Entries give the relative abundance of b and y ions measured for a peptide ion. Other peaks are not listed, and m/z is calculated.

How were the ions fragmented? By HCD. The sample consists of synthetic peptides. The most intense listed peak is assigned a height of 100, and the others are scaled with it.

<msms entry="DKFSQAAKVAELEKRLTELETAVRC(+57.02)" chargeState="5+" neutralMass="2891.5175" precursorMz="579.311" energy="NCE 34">
<mz>179.048 217.613 244.129 253.131 303.655 335.150 339.166 391.198 434.218 478.230 505.255 523.785 567.981 573.314 588.306 606.303 639.358 644.848 674.356 677.325 682.372 709.370 715.728 720.067 735.345 738.404 739.407 748.362 763.081 802.925 834.783 848.429 859.467 876.457 958.534 959.507 1009.041 1023.055 1079.597</mz>
<height>21 3 32 9 18 37 2 19 75 4 81 6 2 3 10 100 6 3 2 4 24 2 2 10 19 4 3 5 5 1 1 2 1 2 5 3 2 6 1</height>
<ann>"y1" "y3++" "b2" "y4++" "y5++" "y2" "b6++" "b3" "y3" "b4" "y4" "b10++" "b15+++" "y14+++" "b11++" "y5" "b17+++" "b12++" "y11++" "b6" "b18+++" "b13++" "y18+++" "b19+++" "y6" "y12++" "y19+++" "b7" "b20+++" "y13++" "y22+++" "y7" "y14++" "b8" "b17++" "y16++" "y17++" "b18++" "b19++"</ann>
</msms>

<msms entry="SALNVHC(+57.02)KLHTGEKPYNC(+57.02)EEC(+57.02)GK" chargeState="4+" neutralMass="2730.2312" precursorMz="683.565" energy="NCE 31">
<mz>147.113 159.076 204.134 272.160 364.165 386.203 485.272 493.208 570.240 578.724 580.803 622.331 631.327 703.977 735.803 749.663 782.281 782.686 786.327 788.407 790.032 820.700 854.856 858.395 896.324 975.446 1055.461 1059.387 1156.440</mz>
<height>8 52 24 24 32 28 12 20 20 36 20 12 8 16 12 100 44 44 76 20 8 76 32 56 32 12 24 12 64</height>
<ann>"y1" "b2" "y2" "b3" "y3" "b4" "b5" "y4" "y14+++" "y9++" "b10++" "b6" "b11++" "y17+++" "y12++" "y18+++" "y6" "y19+++" "y13++" "b14++" "b20+++" "y20+++" "y14++" "y21+++" "y7" "y16++" "y17++" "y8" "y9"</ann>
</msms>

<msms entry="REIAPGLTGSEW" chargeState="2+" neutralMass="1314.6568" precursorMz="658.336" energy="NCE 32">
<mz>205.097 286.151 312.677 334.140 369.219 399.235 419.743 421.172 448.253 470.272 478.193 491.769 567.325 579.241 624.346 737.430 838.478 846.399 895.500 917.436 982.532 1111.574</mz>
<height>61 7 3 8 10 20 15 3 2 100 3 2 3 10 39 92 38 31 29 4 39 95</height>
<ann>"y1" "b2" "b6++" "y2" "b7++" "b3" "b8++" "y3" "b9++" "b4" "y4" "b10++" "b5" "y5" "b6" "b7" "b8" "y8" "b9" "y9" "b10" "b11"</ann>
</msms>

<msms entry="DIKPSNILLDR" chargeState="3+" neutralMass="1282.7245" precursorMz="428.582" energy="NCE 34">
<mz>175.119 202.119 229.118 258.661 290.146 357.213 403.230 454.266 516.314 528.314 541.298 629.398 655.341 743.441 768.425 830.473 927.526</mz>
<height>56 4 9 2 19 3 100 2 77 3 5 6 26 1 8 2 3</height>
<ann>"y1" "y3++" "b2" "y4++" "y2" "b3" "y3" "b4" "y4" "y9++" "b5" "y5" "b6" "y6" "b7" "y7" "y8"</ann>
</msms>

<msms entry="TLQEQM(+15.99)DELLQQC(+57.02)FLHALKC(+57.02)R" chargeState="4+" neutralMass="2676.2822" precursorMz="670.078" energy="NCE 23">
<mz>215.139 343.198 487.580 525.275 562.969 576.329 600.299 602.808 666.837 693.338 730.866 736.024 779.038 787.408 821.724 843.950 991.404 1104.488</mz>
<height>43 14 7 21 14 7 7 21 57 14 93 14 29 64 100 29 29 29</height>
<ann>"b2" "b3" "y11+++" "y12+++" "y13+++" "y4" "b5" "y9++" "y10++" "y16+++" "y11++" "y17+++" "y18+++" "y12++" "y19+++" "y13++" "b8" "b9"</ann>
</msms>

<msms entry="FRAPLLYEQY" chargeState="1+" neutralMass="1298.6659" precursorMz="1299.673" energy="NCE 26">
<mz>304.177 375.214 585.351 602.246 698.435 861.498 925.467 990.541 996.504 1118.599</mz>
<height>6 16 5 5 5 7 30 100 34 31</height>
<ann>"b2" "b3" "b5" "y4" "b6" "b7" "y7" "b8" "y8" "b9"</ann>
</msms>

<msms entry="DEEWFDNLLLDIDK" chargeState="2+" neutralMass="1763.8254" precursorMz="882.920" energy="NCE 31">
<mz>147.113 245.077 262.140 374.119 375.224 490.251 560.199 603.335 707.267 716.419 829.503 943.546 1049.421 1058.573 1205.641 1391.721</mz>
<height>14 100 32 94 31 62 21 52 11 42 15 30 5 61 94 24</height>
<ann>"y1" "b2" "y2" "b3" "y3" "y4" "b4" "y5" "b5" "y6" "y7" "y8" "b8" "y9" "y10" "y11"</ann>
</msms>

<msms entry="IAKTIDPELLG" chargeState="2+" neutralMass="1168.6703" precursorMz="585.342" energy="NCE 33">
<mz>185.128 189.123 313.223 370.221 414.271 434.742 491.284 527.355 528.303 642.382 868.477 981.562</mz>
<height>17 40 5 4 8 9 6 9 5 36 100 62</height>
<ann>"b2" "y2" "b3" "b7++" "b4" "b8++" "b9++" "b5" "y5" "b6" "b8" "b9"</ann>
</msms>

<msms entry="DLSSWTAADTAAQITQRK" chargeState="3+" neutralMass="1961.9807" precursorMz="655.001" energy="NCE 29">
<mz>147.113 229.118 303.214 316.150 403.182 422.754 431.272 508.796 532.320 566.309 601.828 637.347 645.404 687.870 780.910 824.426 844.500 867.942 915.537 1016.585 1131.612 1202.649 1273.686 1374.734</mz>
<height>12 49 3 11 2 2 3 5 20 8 19 43 8 86 44 44 13 100 6 6 7 7 4 3</height>
<ann>"y1" "b2" "y2" "b3" "b4" "y7++" "y3" "y9++" "y4" "y10++" "y11++" "y12++" "y5" "y13++" "y14++" "y15++" "y7" "y16++" "y8" "y9" "y10" "y11" "y12" "y13"</ann>
</msms>

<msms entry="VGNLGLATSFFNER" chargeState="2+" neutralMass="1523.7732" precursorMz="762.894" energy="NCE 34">
<mz>157.097 175.119 271.140 304.162 384.224 418.204 441.246 565.273 712.341 799.373 900.421 971.458 1084.542 1141.564 1254.648 1425.712</mz>
<height>10 18 62 4 4 6 4 11 12 29 57 91 32 100 13 3</height>
<ann>"b2" "y1" "b3" "y2" "b4" "y3" "b5" "y4" "y5" "y6" "y7" "y8" "y9" "y10" "y11" "y13"</ann>
</msms>

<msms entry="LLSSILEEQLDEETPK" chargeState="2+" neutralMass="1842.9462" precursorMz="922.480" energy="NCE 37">
<mz>147.113 227.175 244.166 314.207 345.213 401.239 474.256 514.324 603.298 718.325 831.409 959.468 1013.551 1088.511 1217.553 1330.637 1443.721 1530.753 1617.785</mz>
<height>14 100 84 25 40 25 13 6 26 26 20 12 2 27 30 35 4 4 6</height>
<ann>"y1" "b2" "y2" "b3" "y3" "b4" "y4" "b5" "y5" "y6" "y7" "y8" "b9" "y9" "y10" "y11" "y12" "y13" "y14"</ann>
</msms>

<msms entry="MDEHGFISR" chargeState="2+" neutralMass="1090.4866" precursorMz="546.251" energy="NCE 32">
<mz>175.119 247.075 262.151 358.696 375.235 376.117 423.217 480.730 513.176 522.303 570.198 579.325 716.384 717.266 830.350 845.426 960.453</mz>
<height>11 20 11 62 10 4 29 30 10 15 5 100 29 4 3 12 14</height>
<ann>"y1" "b2" "y2" "y6++" "y3" "b3" "y7++" "y8++" "b4" "y4" "b5" "y5" "y6" "b6" "b7" "y7" "y8"</ann>
</msms>